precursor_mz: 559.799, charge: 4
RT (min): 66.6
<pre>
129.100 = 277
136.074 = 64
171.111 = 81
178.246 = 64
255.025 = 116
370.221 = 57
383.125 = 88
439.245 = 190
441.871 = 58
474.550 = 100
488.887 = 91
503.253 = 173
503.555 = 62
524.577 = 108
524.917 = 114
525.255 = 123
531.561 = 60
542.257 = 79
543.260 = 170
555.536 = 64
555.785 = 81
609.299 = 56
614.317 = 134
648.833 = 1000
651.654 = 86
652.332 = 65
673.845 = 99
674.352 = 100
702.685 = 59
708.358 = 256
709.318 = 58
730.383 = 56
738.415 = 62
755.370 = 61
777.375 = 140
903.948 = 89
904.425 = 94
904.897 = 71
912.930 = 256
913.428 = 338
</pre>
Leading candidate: IGLKPNDDDKLHLYAATSHK
Probability correct: 0.90
Alternatives: none in contention
Modified residues: none
Molecular formula: C99H158N28O31
Explained intensity: 40%
Bond coverage: 7 of 19
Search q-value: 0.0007
Identified fragments: {"913.428": "y_16 2+ M+1", "129.100": "y_1-H2O", "708.358": "y_19 3+", "912.930": "y_16 2+", "777.375": "y_7", "614.317": "y_6", "674.352": "b_12 2+ M+1", "673.845": "b_12 2+", "904.425": "y_16-NH3 2+", "651.654": "y_17 3+", "555.785": "p-NH3 4+ M+1", "171.111": "b_2", "136.074": "immonium Y", "555.536": "p-NH3 4+", "730.383": "b_13 2+"}

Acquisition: Yeast (Saccharomyces cerevisiae) strains expressing HA-tagged Tom40 or a Tom40-18 variant were compared with a pdr5-deletion strain carrying the empty p426-ADH vector, four replicates each. The design likely probes proteins associated with the mitochondrial outer membrane translocase Tom40. Experimental condition: organism: Saccharomyces cerevisiae. Enzymatic digestion was performed using trypsin. These are HCD spectra.